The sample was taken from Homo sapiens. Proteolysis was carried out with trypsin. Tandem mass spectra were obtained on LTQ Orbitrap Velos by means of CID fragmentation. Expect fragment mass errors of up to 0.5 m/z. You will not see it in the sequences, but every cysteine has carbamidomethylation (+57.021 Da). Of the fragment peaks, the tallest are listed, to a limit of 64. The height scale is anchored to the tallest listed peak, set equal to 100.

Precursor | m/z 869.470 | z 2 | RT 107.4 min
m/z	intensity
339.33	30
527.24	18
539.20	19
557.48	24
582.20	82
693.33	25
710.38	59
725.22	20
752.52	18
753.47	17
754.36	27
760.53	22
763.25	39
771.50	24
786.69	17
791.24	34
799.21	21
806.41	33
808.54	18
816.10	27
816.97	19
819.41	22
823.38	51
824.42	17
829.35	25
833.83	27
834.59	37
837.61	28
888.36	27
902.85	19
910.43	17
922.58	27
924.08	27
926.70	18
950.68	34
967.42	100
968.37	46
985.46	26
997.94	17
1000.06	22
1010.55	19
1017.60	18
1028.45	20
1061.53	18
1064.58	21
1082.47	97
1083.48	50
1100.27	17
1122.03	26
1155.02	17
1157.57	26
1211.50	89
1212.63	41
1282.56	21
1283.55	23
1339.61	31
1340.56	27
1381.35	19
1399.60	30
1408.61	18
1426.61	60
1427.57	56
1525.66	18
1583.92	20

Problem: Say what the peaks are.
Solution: y3 (339.33); b6 (527.24); y5 (582.20); y6-NH3 (693.33); y6 (710.38); y15 2+ (763.25); y7-NH3 (806.41); y7 (823.38); y7 isotope (824.42); y8 (910.43); y9 (967.42); y9 isotope (968.37); b11 (1028.45); y10 (1082.47); y10 isotope (1083.48); y11 (1211.50); y11 isotope (1212.63); y12 (1282.56); y13 (1339.61); y13 isotope (1340.56); b14 (1399.60); y14-H2O (1408.61); y14 (1426.61); y14 isotope (1427.57); y15 (1525.66)

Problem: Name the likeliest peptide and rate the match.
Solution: VLVSGAEDGSLQGWALK(+8.01) (confident, 99%)

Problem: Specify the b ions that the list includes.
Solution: b6, b11 and b14.

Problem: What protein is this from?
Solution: Telomerase protein component 1 (TEP1, Q99973), residues 1982 to 1998.